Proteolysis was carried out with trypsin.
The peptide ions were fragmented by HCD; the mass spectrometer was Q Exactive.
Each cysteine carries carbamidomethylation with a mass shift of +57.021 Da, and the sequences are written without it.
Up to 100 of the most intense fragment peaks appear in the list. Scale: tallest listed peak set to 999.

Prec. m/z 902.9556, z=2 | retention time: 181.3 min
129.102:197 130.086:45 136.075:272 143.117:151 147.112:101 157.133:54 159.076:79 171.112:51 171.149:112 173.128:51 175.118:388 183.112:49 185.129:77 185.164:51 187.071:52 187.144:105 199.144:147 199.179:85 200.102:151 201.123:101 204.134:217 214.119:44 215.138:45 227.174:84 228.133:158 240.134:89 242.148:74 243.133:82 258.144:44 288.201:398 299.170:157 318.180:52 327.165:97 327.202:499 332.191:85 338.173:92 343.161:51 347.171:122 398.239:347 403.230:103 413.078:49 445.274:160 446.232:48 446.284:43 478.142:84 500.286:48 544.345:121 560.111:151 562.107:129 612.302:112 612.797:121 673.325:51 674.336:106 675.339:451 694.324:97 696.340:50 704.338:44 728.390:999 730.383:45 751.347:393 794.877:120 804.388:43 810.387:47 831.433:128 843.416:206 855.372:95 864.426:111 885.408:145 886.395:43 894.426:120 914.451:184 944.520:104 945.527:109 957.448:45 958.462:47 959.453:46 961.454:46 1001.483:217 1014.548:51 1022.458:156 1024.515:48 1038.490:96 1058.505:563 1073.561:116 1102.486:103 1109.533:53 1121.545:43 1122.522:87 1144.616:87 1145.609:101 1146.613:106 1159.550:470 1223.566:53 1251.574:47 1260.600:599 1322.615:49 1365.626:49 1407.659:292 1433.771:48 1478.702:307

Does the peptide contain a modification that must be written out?
No reportable modification.

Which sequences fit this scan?
VVQAFTTGSADPLDDLR, 99%

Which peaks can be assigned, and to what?
y1 = 175.118; y2 = 288.201; y3 = 403.230; y6 = 728.390; y7 = 843.416; y8 = 914.451; y9 = 1001.483; y10 = 1058.505; y11 = 1159.550; y12 = 1260.600; y13 = 1407.659; y13²⁺ = 704.338; y14 = 1478.702; b2 = 199.144; b3 = 327.202; b4 = 398.239; y15-H2O²⁺ = 794.877; a2 = 171.149; int. TG = 159.076; int. AD = 187.071; int. QA = 200.102; int. VQ = 228.133; int. VQA = 299.170; int. QAF = 347.171